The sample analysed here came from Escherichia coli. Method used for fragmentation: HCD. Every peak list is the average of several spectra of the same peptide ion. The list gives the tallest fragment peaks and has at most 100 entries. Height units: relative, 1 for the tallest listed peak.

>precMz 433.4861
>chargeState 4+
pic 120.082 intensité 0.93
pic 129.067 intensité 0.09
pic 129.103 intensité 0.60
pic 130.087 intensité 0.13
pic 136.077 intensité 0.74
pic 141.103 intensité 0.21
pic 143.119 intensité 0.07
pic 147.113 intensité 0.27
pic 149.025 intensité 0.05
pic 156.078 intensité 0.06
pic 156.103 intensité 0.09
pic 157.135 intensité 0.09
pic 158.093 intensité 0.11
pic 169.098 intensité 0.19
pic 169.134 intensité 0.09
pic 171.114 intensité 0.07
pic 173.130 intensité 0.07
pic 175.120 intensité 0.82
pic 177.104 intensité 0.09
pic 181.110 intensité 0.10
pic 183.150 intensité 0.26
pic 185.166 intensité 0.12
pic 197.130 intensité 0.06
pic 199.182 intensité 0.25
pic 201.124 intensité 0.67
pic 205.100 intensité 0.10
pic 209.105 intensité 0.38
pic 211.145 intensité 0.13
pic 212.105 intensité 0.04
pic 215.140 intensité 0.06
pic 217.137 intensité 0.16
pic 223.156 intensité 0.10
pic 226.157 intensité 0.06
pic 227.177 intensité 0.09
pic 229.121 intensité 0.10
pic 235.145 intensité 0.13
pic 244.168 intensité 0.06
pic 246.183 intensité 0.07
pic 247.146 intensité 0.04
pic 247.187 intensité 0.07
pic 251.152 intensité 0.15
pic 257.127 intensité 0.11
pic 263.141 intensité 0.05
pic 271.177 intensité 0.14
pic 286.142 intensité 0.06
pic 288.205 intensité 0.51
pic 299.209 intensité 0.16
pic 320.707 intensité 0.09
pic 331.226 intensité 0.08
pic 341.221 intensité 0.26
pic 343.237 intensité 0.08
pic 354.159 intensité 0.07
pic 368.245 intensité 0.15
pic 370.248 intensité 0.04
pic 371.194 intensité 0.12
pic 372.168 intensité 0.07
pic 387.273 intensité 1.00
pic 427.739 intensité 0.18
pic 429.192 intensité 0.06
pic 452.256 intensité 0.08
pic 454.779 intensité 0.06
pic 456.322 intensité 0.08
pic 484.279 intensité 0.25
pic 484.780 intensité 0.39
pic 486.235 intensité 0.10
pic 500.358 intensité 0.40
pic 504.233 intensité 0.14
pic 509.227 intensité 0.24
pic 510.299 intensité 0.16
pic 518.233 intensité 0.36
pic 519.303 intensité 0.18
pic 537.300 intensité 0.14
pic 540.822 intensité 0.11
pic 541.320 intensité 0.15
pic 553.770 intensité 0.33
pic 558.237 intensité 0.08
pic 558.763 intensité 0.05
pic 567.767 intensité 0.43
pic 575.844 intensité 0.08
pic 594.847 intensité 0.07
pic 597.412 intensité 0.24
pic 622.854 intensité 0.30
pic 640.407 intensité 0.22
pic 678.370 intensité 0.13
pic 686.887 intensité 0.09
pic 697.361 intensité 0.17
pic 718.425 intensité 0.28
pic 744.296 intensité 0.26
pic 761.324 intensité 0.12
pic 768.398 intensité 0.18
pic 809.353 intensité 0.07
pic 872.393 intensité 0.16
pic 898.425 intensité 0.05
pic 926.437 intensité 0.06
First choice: HAYGEGEKYVPLVLR
ID confidence: 0.99
Mods: none; Formula: C80H123N21O22; Source protein: N-methyl-L-tryptophan oxidase (solA, P40874); Species: Escherichia coli; Residues the ladder does not order: H1-A2, G6-E7
Matched peaks: 136.08: Y immonium, 158.09: y1-NH3, 175.12: y1, 181.11: a2, 209.11: b2, 271.18: y2-NH3, 288.21: y2, 299.21: y5(2+), 354.16: b3-H2O, 370.25: y3-NH3, 372.17: b3, 387.27: y3, 429.19: b4, 500.36: y4, 509.23: b9-H2O(2+), 518.23: b9(2+), 558.24: b5, 558.76: b10-H2O(2+), 567.77: b10(2+), 597.41: y5, 744.30: b7, 872.39: b8